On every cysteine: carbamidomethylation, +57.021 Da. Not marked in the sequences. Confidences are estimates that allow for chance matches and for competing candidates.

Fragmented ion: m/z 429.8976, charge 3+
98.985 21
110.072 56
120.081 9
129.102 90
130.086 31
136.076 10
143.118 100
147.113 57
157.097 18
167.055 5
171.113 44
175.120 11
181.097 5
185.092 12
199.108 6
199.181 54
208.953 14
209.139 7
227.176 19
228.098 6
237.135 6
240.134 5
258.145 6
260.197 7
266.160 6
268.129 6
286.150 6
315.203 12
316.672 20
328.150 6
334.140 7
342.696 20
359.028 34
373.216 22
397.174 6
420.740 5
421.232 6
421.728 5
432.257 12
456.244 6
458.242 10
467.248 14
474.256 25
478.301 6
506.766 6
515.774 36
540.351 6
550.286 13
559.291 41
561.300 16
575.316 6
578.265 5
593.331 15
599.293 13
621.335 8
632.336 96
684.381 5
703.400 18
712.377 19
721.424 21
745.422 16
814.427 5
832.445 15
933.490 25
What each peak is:
ion	m/z
y1	147.113
y4	474.256
y6	703.400
y7	832.445
y8	933.490
y8++	467.248
y9++	515.774
y10++	559.291
b2	171.113
b3	258.145
b5	456.244
b8	814.427
b10++	506.766
y1-H2O	129.102
y1-NH3	130.086
y8-H2O++	458.242
y10-H2O++	550.286
b3-H2O	240.134
a2	143.118
int(PTE)	328.150
Sequence: AVSPTETKPTEK
Assignment confidence: 0.99
Mods: none; Molecular formula: C55H94N14O21; Theoretical neutral mass: 1286.6718 Da; Precursor mass error: -0.6 ppm; Matched intensity: 45%; Backbone bonds with an ion: 8 of 11; From protein: Titin (Ttn, A2ASS6); Residues: 34486-34497; Measured neutral mass: 1286.671 Da; Order not fixed by the main ion series: A1-V2, T7-K8, P9-T10

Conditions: The sample was obtained from Mus musculus. Tissue proteins run briefly into an SDS-PAGE gel, single band excised, trypsin digested; label-free shotgun LC-MS/MS on a Q Exactive HF; Mascot search against mouse SwissProt. The proteins were cleaved with trypsin. Spectra from Q Exactive HF, fragmentation method HCD.